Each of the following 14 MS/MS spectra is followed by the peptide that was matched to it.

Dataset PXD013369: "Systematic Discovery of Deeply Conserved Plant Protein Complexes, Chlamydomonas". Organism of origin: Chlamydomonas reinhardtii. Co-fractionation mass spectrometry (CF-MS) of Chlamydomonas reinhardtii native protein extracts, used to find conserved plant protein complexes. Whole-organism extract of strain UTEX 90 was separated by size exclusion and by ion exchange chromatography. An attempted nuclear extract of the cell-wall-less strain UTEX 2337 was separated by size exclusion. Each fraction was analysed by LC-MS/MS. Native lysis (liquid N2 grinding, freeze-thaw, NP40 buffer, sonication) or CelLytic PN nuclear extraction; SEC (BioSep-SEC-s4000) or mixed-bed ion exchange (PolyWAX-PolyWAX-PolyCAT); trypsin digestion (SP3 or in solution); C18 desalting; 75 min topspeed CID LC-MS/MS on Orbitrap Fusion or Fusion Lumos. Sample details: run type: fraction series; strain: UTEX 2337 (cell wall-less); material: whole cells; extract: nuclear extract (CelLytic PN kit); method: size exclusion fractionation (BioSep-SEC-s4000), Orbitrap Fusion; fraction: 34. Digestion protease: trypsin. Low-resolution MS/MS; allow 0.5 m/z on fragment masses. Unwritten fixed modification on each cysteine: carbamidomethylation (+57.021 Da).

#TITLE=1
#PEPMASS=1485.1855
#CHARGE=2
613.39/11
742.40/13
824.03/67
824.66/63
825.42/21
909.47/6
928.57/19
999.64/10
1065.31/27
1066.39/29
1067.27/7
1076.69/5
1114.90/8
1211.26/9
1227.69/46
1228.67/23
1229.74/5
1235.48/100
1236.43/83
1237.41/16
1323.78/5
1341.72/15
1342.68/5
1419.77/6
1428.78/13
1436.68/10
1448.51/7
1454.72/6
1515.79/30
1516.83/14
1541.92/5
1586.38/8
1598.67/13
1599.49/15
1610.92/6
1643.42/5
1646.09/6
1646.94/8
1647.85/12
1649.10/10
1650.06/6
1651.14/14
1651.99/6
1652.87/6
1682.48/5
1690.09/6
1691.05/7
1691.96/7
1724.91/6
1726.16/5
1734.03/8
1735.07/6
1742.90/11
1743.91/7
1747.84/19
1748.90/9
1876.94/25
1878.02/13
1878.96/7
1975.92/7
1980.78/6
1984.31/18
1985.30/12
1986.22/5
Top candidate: AGFYTVGLAGGVETMSSNPMAWEGGINPR
Reliability: 0.90
Order not fixed by the main ion series: A1-G11, P19-M20, G24-R29
Assigned peaks:
- y6+, 613.39
- y7+, 742.40
- y15++, 824.03
- a10+, 909.47
- y8+, 928.57
- y9+, 999.64
- y11+, 1227.69
- y11+ isotope, 1228.67
- b14+, 1323.78
- y12+, 1341.72
- y12+ isotope, 1342.68
- y13+, 1428.78
- b15-H2O+, 1436.68
- b15+, 1454.72
- y14+, 1515.79
- y14+ isotope, 1516.83
- b16+, 1541.92
- b17-H2O+, 1610.92
- y15+, 1646.94
- b18-H2O+, 1724.91
- b18+, 1742.90
- b18+ isotope, 1743.91
- y16+, 1747.84
- y16+ isotope, 1748.90
- y17+, 1876.94
- y17+ isotope, 1878.02
- y18+, 1975.92

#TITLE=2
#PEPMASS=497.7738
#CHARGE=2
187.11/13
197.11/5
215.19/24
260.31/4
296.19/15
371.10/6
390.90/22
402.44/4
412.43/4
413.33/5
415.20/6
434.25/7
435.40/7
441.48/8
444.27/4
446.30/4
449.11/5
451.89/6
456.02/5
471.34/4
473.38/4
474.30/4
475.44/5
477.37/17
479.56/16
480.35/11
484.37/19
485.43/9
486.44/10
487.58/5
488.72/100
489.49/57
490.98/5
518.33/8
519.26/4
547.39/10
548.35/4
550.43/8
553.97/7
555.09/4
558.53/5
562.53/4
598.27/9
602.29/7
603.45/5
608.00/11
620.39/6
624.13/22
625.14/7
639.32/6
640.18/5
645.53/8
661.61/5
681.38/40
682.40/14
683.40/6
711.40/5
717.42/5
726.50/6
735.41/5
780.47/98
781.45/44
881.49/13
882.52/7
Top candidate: LTVYEELK
Reliability: 0.99
Order not fixed by the main ion series: L7-K8
Assigned peaks:
- a2+, 187.11
- b2-H2O+, 197.11
- b2+, 215.19
- y2+, 260.31
- b3-H2O+, 296.19
- y6++, 390.90
- b4+, 477.37
- precursor-H2O++, 488.72
- y4+, 518.33
- y5+, 681.38
- y5+ isotope, 682.40
- b6-H2O+, 717.42
- b6+, 735.41
- y6+, 780.47
- y6+ isotope, 781.45
- y7+, 881.49
- y7+ isotope, 882.52

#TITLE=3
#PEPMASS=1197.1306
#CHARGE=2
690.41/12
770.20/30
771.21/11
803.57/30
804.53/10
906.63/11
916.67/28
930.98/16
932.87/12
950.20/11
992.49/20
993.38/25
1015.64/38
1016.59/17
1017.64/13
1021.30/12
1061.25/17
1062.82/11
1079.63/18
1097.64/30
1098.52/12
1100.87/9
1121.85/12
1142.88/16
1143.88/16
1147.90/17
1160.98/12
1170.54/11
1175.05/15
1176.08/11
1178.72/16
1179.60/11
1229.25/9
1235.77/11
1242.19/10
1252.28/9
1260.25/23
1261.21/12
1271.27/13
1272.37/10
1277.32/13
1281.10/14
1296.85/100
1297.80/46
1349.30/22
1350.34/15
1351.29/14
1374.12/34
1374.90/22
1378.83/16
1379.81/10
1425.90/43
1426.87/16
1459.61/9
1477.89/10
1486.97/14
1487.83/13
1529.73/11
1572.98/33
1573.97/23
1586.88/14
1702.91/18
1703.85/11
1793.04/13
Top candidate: SIVLTSGYFEPAIVINQGDTLR
Reliability: 0.90
Order not fixed by the main ion series: S1-S6, G7-Y8, P11-I13, I15-R22
Assigned peaks:
- y7+ or b8-H2O+, 803.57
- y8+, 916.67
- y9+, 1015.64
- y9+ isotope, 1016.59
- b10-H2O+, 1079.63
- b10+, 1097.64
- b10+ isotope, 1098.52
- y12+, 1296.85
- y12+ isotope, 1297.80
- b13+, 1378.83
- b13+ isotope, 1379.81
- y13+, 1425.90
- y13+ isotope, 1426.87
- b14+, 1477.89
- y14+, 1572.98
- y14+ isotope, 1573.97
- y16+, 1793.04

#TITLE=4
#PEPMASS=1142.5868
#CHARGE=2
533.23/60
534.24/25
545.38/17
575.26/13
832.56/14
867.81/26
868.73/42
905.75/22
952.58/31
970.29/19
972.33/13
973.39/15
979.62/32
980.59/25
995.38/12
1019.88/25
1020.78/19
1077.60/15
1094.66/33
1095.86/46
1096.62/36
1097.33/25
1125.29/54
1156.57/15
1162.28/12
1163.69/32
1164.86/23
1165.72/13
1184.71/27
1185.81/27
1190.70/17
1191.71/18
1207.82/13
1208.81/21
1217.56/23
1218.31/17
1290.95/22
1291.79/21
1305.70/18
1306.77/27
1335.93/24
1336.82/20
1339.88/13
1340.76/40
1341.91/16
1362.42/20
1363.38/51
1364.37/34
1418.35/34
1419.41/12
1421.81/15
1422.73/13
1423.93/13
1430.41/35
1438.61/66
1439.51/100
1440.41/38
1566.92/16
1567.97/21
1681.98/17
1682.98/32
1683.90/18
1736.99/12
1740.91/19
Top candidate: FVVEKDSGSGAIDFATDSVVLK
Reliability: 0.90
Order not fixed by the main ion series: F1-V3, S7-S9, G10-A11, A15-D17, S18-K22
Assigned peaks:
- y5+, 545.38
- a5+, 575.26
- y8+, 832.56
- y18++, 905.75
- y19++, 970.29
- y9+, 979.62
- y9+ isotope, 980.59
- b11+, 1077.60
- y10+, 1094.66
- b12+, 1190.70
- y11+, 1207.82
- b13+, 1305.70
- y13+, 1335.93
- y13+ isotope, 1336.82
- y16+, 1566.92
- y17+, 1681.98

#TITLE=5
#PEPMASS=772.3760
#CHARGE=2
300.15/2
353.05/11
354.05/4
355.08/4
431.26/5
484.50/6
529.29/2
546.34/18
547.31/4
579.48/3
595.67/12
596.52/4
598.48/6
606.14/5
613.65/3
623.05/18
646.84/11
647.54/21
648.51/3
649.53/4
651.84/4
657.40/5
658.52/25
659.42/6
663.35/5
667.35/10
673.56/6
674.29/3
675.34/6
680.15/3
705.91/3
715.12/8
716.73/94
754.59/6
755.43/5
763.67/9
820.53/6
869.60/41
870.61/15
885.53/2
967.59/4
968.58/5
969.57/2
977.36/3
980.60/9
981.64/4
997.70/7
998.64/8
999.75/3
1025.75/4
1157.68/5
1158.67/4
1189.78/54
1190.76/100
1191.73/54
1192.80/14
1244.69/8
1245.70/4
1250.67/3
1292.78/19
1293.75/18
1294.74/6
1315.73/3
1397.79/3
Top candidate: DLASCQPLIDHFK
Reliability: 0.99
Order not fixed by the main ion series: P7-L8
Assigned peaks:
- b3+, 300.15
- y3+, 431.26
- y4+, 546.34
- b5+, 547.31
- y9++, 579.48
- y10++, 623.05
- b6-H2O+, 657.40
- y11++, 658.52
- y5+, 659.42
- b6+, 675.34
- y12++, 715.12
- precursor-H2O++, 763.67
- y7+, 869.60
- y7+ isotope, 870.61
- b8+, 885.53
- b9-H2O+ or y8-NH3+, 980.60
- y8+, 997.70
- b9+, 998.64
- b9+ isotope, 999.75
- y9+, 1157.68
- y9+ isotope, 1158.67
- y10+, 1244.69
- y10+ isotope, 1245.70
- b11+, 1250.67
- y11+, 1315.73
- b12+, 1397.79

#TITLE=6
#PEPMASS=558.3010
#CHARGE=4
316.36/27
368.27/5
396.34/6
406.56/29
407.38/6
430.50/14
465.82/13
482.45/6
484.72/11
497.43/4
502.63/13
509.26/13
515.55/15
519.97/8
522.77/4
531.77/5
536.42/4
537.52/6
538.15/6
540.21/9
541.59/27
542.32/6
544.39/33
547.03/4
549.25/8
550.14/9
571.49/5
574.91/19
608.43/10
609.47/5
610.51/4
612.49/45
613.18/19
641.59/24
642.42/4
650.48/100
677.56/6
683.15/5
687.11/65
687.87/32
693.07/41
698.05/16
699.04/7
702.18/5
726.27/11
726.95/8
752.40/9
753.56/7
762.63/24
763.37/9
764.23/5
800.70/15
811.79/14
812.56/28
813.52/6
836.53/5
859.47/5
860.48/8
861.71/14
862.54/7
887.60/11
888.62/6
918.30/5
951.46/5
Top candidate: GPQLLVVELYDKEDDKAVAK
Reliability: 0.99
Order not fixed by the main ion series: G1-P2, Y10-D14, D15-K20
Assigned peaks:
- y6++, 316.36
- b4+, 396.34
- y12+++, 465.82
- b5+, 509.26
- y15+++, 574.91
- b6+, 608.43
- b6+ isotope, 609.47
- y16+++, 612.49
- y11++, 641.59
- y17+++, 650.48
- y18+++, 693.07
- y12++, 698.05
- y13++, 762.63
- b14++, 800.70
- y14++, 811.79
- b8+, 836.53
- y15++, 861.71

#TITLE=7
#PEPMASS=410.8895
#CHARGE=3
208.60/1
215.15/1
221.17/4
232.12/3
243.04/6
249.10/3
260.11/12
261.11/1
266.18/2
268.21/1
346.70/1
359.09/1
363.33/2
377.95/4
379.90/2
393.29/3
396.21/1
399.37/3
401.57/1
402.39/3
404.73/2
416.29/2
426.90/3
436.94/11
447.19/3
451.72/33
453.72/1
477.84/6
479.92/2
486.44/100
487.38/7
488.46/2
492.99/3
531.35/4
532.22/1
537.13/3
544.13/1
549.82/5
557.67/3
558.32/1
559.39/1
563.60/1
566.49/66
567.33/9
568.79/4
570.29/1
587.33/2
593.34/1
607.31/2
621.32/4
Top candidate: VCVNGGIDIRK
Reliability: 0.99
Order not fixed by the main ion series: G5-I7, D8-K11
Assigned peaks:
- a2+, 232.12
- b2+, 260.11
- y7++, 379.90
- y8++, 436.94
- y9++, 486.44
- y4+, 531.35
- y4+ isotope, 532.22
- y10++, 566.49

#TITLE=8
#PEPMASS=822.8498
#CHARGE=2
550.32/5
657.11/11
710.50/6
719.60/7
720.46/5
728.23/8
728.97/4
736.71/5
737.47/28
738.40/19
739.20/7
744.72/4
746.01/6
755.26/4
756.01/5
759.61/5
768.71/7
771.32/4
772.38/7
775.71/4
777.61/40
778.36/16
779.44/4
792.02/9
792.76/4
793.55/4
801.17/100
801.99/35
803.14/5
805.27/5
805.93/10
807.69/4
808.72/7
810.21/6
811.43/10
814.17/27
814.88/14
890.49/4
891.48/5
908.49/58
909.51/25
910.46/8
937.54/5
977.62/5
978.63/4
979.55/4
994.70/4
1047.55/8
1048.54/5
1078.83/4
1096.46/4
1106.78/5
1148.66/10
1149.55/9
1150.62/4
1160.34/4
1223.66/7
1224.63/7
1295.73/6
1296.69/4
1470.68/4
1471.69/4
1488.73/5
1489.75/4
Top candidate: TACFTRPTCGACSR
Reliability: 0.99
Order not fixed by the main ion series: T1-C3, F4-R6, G10-A11, C12-S13
Assigned peaks:
- y5+, 550.32
- y11++, 657.11
- y6+, 710.50
- b6+, 737.47
- y7-H2O+, 793.55
- y7+, 811.43
- precursor-H2O++, 814.17
- y8-H2O+, 890.49
- y8-NH3+, 891.48
- y8+, 908.49
- y8+ isotope, 909.51
- y9-NH3+, 1047.55
- y9-NH3+ isotope, 1048.54
- y10-NH3+, 1148.66
- y10-NH3+ isotope, 1149.55
- b11+, 1223.66
- b11+ isotope, 1224.63
- y11-NH3+, 1295.73
- y11-NH3+ isotope, 1296.69
- b13+, 1470.68
- b13+ isotope, 1471.69

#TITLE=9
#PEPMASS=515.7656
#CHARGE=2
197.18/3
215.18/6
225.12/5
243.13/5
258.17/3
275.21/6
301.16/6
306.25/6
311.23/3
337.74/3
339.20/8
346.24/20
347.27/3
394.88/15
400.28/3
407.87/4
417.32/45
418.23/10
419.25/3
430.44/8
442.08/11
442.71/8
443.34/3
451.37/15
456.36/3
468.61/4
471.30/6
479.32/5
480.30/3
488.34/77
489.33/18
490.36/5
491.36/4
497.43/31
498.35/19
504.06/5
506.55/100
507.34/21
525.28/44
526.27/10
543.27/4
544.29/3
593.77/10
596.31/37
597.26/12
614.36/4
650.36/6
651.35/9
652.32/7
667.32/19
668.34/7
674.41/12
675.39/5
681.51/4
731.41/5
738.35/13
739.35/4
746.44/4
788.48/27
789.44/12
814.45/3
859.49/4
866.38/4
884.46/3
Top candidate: ELGGWAAAQK
Reliability: 0.99
Order not fixed by the main ion series: Q9-K10
Assigned peaks:
- a2+, 215.18
- b2-H2O+, 225.12
- b2+, 243.13
- y2-NH3+, 258.17
- y2+, 275.21
- y6++, 337.74
- b4-H2O+, 339.20
- y3+, 346.24
- y8++, 394.88
- y4-NH3+, 400.28
- y4+, 417.32
- y4+ isotope, 418.23
- y9++, 451.37
- y5-NH3+, 471.30
- y5+, 488.34
- y5+ isotope, 489.33
- precursor-H2O++, 506.55
- b5-H2O+, 525.28
- b5-H2O+ isotope, 526.27
- b5+, 543.27
- b6-H2O+, 596.31
- b6-H2O+ isotope, 597.26
- b6+, 614.36
- b7-H2O+, 667.32
- b7-H2O+ isotope, 668.34
- y6+, 674.41
- y6+ isotope, 675.39
- y7+, 731.41
- b8-H2O+, 738.35
- b8-H2O+ isotope, 739.35
- y8+, 788.48
- y8+ isotope, 789.44
- b9-H2O+, 866.38

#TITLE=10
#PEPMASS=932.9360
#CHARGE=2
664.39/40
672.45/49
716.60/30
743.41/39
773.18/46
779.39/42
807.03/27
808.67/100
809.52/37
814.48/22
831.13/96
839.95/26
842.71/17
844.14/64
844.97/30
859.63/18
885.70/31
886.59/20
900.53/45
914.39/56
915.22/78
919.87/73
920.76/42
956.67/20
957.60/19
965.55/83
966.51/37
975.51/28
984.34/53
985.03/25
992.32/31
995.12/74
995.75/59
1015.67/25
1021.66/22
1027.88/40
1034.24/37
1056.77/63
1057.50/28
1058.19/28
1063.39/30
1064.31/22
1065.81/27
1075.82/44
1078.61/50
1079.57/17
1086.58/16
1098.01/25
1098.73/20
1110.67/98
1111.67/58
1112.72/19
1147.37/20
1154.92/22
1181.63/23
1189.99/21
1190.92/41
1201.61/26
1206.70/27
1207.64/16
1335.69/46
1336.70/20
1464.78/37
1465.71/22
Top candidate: FGPVEEQIWDSGLMEK
Reliability: 0.99
Order not fixed by the main ion series: P3-V4, S11-K16
Assigned peaks:
- y6+, 664.39
- y7+, 779.39
- y14++, 831.13
- y15++, 859.63
- b8+, 900.53
- y8+, 965.55
- y8+ isotope, 966.51
- y9+, 1078.61
- y9+ isotope, 1079.57
- b9+, 1086.58
- b10+, 1201.61
- y10+, 1206.70
- y10+ isotope, 1207.64
- y11+, 1335.69
- y11+ isotope, 1336.70
- y12+, 1464.78
- y12+ isotope, 1465.71

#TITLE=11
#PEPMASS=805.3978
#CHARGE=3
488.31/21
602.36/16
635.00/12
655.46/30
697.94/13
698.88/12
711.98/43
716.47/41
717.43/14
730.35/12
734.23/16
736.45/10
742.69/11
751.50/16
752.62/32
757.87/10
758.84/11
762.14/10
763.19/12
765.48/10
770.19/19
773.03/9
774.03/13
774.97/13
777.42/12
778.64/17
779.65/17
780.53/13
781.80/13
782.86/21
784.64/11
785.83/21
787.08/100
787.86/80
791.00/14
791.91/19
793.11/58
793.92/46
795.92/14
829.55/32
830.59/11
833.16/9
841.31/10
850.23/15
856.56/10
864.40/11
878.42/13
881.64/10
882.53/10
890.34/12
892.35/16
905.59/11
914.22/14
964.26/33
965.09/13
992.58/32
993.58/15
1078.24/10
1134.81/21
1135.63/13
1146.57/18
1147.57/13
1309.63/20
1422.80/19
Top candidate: ATGTGSIASGDEVYLYINNPMLK
Reliability: 0.90
Order not fixed by the main ion series: A1-I7, S9-V13, P20-M21
Assigned peaks:
- y4+, 488.31
- y5+, 602.36
- y10++, 635.00
- b14++, 655.46
- b15++, 711.98
- y6+, 716.47
- y6+ isotope, 717.43
- y7+, 829.55
- y7+ isotope, 830.59
- b17++, 850.23
- y15++, 878.42
- y16++, 914.22
- b19++, 964.26
- y8+, 992.58
- y8+ isotope, 993.58
- b21++, 1078.24
- b22++, 1134.81
- b13+, 1146.57
- b13+ isotope, 1147.57
- b14+, 1309.63
- b15+, 1422.80

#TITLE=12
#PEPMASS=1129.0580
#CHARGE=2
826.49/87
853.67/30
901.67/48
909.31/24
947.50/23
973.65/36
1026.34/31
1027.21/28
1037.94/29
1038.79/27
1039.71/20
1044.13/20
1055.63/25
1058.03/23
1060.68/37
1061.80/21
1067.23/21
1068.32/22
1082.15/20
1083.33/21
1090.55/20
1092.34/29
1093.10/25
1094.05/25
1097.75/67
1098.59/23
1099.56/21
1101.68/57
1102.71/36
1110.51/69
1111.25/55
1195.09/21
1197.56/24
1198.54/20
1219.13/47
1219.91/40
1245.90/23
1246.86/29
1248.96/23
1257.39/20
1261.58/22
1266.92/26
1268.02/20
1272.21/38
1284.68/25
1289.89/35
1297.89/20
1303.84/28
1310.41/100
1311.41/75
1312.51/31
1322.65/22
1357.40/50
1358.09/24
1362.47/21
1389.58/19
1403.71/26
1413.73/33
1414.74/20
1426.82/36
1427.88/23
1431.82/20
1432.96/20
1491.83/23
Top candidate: AAPADAVVASCLASFPSPEGLAR
Reliability: 0.90
Order not fixed by the main ion series: A1-A9, C11-A13, P16-R23
Assigned peaks:
- y8+, 826.49
- b10+, 853.67
- y9+, 973.65
- y10+, 1060.68
- y10+ isotope, 1061.80
- b13+, 1197.56
- b13+ isotope, 1198.54
- b14+, 1284.68
- b15+, 1431.82
- b15+ isotope, 1432.96
- y14+, 1491.83

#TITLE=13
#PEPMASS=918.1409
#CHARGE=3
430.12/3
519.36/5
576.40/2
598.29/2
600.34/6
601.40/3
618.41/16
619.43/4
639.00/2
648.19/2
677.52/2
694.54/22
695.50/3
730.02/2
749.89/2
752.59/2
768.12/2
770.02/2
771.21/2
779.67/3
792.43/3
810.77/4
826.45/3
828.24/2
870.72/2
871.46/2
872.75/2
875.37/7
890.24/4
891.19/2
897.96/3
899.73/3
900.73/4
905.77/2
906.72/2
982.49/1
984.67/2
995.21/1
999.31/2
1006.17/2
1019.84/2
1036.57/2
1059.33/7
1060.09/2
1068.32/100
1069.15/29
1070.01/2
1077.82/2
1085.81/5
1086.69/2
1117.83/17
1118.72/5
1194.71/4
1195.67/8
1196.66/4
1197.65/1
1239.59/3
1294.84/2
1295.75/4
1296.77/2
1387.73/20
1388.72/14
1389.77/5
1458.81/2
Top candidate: LYNKVPPNGLVVYTGTIMTDDGKEK
Reliability: 0.90
Order not fixed by the main ion series: L1-K4, P7-V11, G15-M18, T19-K25
Assigned peaks:
- b4+, 519.36
- b5-H2O+, 600.34
- b5+, 618.41
- b5+ isotope, 619.43
- y14++, 779.67
- y7+, 792.43
- y19++, 1019.84
- y20++, 1068.32
- y21++, 1117.83
- y11+, 1194.71
- b11+, 1195.67
- b11+ isotope, 1196.66
- b12+, 1294.84
- y12+, 1295.75
- y12+ isotope, 1296.77
- y13+, 1458.81

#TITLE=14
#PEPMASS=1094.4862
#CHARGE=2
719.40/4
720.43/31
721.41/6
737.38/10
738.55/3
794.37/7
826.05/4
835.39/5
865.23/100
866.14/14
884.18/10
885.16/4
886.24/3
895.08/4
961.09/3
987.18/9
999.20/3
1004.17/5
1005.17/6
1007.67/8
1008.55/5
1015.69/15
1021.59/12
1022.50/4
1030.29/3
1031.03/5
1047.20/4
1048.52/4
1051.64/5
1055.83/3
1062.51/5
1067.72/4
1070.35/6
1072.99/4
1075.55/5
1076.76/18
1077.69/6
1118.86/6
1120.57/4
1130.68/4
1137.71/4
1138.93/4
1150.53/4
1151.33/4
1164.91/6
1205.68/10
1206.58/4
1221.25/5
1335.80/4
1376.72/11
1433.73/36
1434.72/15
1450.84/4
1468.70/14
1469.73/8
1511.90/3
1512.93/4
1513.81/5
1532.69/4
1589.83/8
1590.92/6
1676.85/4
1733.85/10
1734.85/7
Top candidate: GTGPAAGSGVGPEEGEDPFEATR
Reliability: 0.99
Order not fixed by the main ion series: G1-T2, P4-A6, P12-E13, G15-E16, P18-R23
Assigned peaks:
- y6+, 720.43
- y6+ isotope, 721.41
- b10-H2O+, 737.38
- b10-H2O+ isotope, 738.55
- y7+, 835.39
- y20++, 987.18
- y21++, 1015.69
- y9+, 1021.59
- y9+ isotope, 1022.50
- y10+, 1150.53
- y12+, 1376.72
- y13+, 1433.73
- y13+ isotope, 1434.72
- b17+, 1468.70
- b17+ isotope, 1469.73
- y14+, 1532.69
- y15+, 1589.83
- y15+ isotope, 1590.92
- y16+, 1676.85
- y17+, 1733.85
- y17+ isotope, 1734.85